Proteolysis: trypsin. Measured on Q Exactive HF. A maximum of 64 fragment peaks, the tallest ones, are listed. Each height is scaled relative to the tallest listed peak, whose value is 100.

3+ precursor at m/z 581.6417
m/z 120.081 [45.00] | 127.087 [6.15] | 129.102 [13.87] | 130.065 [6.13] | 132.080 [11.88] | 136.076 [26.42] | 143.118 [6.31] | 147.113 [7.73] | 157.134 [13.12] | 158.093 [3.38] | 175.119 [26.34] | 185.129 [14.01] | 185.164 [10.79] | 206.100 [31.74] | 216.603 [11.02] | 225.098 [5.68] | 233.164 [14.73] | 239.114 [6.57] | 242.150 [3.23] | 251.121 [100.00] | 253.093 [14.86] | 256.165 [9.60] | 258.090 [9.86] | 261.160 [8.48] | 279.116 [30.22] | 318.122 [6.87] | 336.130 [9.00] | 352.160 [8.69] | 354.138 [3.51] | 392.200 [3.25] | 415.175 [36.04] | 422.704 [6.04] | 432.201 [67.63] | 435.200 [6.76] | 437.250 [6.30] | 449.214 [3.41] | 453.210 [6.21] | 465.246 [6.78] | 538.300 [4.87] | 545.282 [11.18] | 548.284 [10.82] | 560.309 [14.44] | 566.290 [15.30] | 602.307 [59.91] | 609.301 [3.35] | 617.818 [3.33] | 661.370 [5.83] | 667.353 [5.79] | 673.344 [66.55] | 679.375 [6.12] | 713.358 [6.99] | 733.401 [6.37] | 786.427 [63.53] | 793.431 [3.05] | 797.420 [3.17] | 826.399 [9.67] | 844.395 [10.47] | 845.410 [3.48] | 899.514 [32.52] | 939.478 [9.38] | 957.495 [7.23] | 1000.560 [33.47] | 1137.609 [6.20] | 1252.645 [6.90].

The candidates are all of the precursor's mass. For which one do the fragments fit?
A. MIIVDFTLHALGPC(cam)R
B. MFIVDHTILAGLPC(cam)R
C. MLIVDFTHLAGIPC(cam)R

The answer is B, MFIVDHTILAGLPC(cam)R.

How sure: 99%
Annotated peaks: 120.081 immonium F, 157.134 internal LA-CO, 158.093 y1-NH3, 175.119 y1, 185.129 internal LA, 216.603 y3++, 225.098 internal DH-CO, 233.164 internal FI-CO, 239.114 internal HT, 242.150 internal LAG, 251.121 a2, 253.093 internal DH, 258.090 internal PC(cam), 261.160 internal FI, 279.116 b2, 318.122 y2-NH3, 336.130 internal DHT-H2O, 352.160 internal VDH, 354.138 internal DHT, 392.200 b3, 415.175 y3-NH3, 422.704 b7++, 432.201 y3, 453.210 internal VDHT, 465.246 internal IVDH, 545.282 y4, 560.309 y10-H2O++, 602.307 y5, 617.818 y11-H2O++, 667.353 y12-H2O++, 673.344 y6, 786.427 y7, 844.395 b7, 899.514 y8, 939.478 b8-H2O, 1000.560 y9, 1137.609 y10, 1252.645 y11